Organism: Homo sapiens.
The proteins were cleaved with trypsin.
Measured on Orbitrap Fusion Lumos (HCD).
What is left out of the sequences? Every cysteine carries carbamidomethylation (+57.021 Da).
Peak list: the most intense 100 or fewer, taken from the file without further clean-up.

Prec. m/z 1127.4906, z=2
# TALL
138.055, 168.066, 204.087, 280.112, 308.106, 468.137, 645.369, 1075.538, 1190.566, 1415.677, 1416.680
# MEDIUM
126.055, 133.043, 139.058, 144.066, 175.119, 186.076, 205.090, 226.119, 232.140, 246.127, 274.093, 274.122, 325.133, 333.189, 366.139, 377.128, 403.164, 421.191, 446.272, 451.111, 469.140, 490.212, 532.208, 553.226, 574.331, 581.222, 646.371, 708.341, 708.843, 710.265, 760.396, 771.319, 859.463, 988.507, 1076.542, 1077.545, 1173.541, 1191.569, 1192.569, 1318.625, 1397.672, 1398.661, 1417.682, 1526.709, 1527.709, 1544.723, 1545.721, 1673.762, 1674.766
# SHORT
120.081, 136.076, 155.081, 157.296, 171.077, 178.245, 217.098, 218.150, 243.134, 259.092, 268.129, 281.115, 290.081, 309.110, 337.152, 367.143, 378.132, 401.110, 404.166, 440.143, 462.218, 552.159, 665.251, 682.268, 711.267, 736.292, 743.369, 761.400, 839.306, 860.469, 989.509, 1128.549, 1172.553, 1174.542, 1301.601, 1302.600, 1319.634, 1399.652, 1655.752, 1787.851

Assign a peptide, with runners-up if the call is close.
CFCLEEPQN(+0.98)SEVDAQLTGR (prob. 99%)

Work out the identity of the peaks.
y1 +R 175.12, y2 +G 232.14, y3 +T 333.19, y4 +L 446.27, y5 +Q 574.33, y6 +A 645.37, y7 +D 760.40, y8 +V 859.46, y9 +E 988.51, y10 +S 1075.54, y11 +N(+0.98) 1190.57, y12 +Q 1318.63, y13 +P 1415.68, y13(2+) 708.34, y14 +E 1544.72, y15 +E 1673.76, b2 +CF 308.11, b3 +C 468.14, b4 +L 581.22, b5 +E 710.27, b6 +E 839.31, y7-17 743.37, y11-18 1172.55, y11-17 1173.54, y12-17 1301.60, y13-18 1397.67, y13-17 1398.66, y14-18 1526.71, y15-18 1655.75, a1 133.04, a2 280.11, a3 440.14, a4 553.23, a5 682.27, int(PQ) 226.12, int(LE) 243.13, int(CL-28) 246.13, int(EE) 259.09, int(CL) 274.12, int(CLE) 403.16, int(FCL) 421.19, int(CLEE) 532.21, Imm-F 120.08, a2 isotope 281.12, b2 isotope 309.11, int(CLE) isotope 404.17, b3 isotope 469.14, y6 isotope 646.37, y13(2+) isotope 708.84, b5 isotope 711.27, y7 isotope 761.40, y8 isotope 860.47, y9 isotope 989.51, y10 isotope 1076.54, y10 2nd isotope 1077.55, y11-17 isotope 1174.54, y11 isotope 1191.57, y11 2nd isotope 1192.57, y12-17 isotope 1302.60, y12 isotope 1319.63, y13 isotope 1416.68, y13 2nd isotope 1417.68, y14-18 isotope 1527.71, y14 isotope 1545.72, y15 isotope 1674.77

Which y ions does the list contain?
y1, y2, y3, y4, y5, y6, y7, y8, y9, y10, y11, y12, y13, y14 and y15.